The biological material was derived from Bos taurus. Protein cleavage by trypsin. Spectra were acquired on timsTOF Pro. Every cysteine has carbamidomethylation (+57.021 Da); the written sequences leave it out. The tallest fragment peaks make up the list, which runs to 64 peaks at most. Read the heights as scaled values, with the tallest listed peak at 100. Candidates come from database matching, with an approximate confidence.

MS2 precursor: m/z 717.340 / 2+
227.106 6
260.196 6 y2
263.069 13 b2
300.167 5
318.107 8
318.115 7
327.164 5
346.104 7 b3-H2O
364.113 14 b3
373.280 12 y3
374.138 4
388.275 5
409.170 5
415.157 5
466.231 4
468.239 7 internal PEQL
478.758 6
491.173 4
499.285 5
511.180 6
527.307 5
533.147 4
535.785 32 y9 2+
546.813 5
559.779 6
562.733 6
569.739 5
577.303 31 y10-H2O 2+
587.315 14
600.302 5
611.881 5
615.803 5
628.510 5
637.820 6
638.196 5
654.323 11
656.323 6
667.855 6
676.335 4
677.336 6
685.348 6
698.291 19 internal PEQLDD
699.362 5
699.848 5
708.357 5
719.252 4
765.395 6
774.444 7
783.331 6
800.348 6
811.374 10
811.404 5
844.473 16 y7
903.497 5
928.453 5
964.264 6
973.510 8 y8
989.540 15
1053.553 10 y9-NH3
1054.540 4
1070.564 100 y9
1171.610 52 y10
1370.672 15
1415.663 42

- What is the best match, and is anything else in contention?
    DM(ox)TPEQLDDILK [very high]

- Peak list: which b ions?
  b2 and b3.

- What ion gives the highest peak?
  The ion y9 accounts for m/z 1070.564: the last 9 residues (PEQLDDILK), charge 1+.